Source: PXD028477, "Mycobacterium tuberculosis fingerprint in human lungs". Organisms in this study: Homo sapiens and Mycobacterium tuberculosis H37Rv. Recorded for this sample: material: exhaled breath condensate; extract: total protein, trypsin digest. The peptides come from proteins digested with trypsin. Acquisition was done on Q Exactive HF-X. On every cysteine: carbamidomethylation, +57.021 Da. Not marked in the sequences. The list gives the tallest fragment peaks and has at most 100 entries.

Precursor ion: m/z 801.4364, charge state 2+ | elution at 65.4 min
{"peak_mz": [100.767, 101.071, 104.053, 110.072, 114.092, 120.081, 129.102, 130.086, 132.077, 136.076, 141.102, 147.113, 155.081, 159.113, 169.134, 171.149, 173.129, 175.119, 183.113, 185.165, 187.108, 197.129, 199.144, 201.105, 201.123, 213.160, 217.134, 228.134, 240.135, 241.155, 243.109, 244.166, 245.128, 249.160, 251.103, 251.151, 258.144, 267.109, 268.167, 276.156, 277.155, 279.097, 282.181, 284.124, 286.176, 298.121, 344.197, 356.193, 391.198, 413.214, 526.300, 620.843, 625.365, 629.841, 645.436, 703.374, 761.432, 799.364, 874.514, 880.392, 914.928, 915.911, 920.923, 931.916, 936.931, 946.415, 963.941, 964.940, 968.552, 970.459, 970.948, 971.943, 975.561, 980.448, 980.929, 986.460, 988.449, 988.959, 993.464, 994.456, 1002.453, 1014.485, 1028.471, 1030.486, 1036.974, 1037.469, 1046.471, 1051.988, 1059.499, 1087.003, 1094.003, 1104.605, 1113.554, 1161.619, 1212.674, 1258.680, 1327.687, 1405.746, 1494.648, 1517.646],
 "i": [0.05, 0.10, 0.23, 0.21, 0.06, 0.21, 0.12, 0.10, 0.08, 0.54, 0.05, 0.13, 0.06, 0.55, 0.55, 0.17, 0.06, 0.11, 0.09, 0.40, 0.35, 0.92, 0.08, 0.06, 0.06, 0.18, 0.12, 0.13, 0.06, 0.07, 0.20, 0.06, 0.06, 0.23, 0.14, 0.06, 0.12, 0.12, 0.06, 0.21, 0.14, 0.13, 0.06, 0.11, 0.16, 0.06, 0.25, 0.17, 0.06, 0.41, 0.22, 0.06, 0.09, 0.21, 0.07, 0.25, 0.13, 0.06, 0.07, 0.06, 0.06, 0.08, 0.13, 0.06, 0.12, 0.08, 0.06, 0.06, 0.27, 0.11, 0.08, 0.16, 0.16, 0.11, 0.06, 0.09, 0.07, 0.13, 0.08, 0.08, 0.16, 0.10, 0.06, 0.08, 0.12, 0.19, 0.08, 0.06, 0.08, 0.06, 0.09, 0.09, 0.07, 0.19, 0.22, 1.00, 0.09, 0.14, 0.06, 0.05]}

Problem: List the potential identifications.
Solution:
1) PVFPGETLSTVIWR, probability 0.99

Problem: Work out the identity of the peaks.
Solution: 120.081: immonium F | 169.134: a(2) | 175.119: y(1) | 197.129: b(2) | 284.124: internal PGE | 344.197: b(3) | 620.843: y(11)-H2O++ | 629.841: y(11)++ | 703.374: y(12)++ | 761.432: y(6) | 874.514: y(7) | 975.561: y(8) | 1104.605: y(9) | 1161.619: y(10) | 1258.680: y(11) | 1405.746: y(12)